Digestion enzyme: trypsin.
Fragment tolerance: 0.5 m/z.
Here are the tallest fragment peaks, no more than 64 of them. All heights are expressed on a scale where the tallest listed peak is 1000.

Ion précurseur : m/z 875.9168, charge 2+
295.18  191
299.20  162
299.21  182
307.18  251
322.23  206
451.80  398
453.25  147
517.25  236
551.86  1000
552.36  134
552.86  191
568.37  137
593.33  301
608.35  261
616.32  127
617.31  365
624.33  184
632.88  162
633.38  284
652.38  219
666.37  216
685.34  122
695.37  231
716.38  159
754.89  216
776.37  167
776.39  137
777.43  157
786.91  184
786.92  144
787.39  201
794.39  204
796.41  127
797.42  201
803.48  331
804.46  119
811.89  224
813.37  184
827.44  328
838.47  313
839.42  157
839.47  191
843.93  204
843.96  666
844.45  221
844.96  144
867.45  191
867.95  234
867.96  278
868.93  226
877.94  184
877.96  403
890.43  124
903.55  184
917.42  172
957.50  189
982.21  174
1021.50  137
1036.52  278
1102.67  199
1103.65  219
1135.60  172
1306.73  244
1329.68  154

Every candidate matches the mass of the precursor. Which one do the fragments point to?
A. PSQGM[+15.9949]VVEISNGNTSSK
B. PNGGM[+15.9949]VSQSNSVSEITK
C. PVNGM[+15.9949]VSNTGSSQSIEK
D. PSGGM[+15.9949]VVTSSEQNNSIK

The peptide is PSQGM[+15.9949]VVEISNGNTSSK (A). Series b and y, matched ions: 11 for A, 3 for B, 2 for C and 3 for D.

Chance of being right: 99%
Matched peaks: 295.18 [b3-H2O], 517.25 [b5], 568.37 [y11++], 593.33 [y6], 616.32 [b6], 776.37 [y8-H2O], 794.39 [y8], 827.44 [y16++ or b8-NH3], 844.45 [b8], 890.43 [y9-NH3], 957.50 [b9], 1036.52 [y10], 1135.60 [y11], 1329.68 [b13]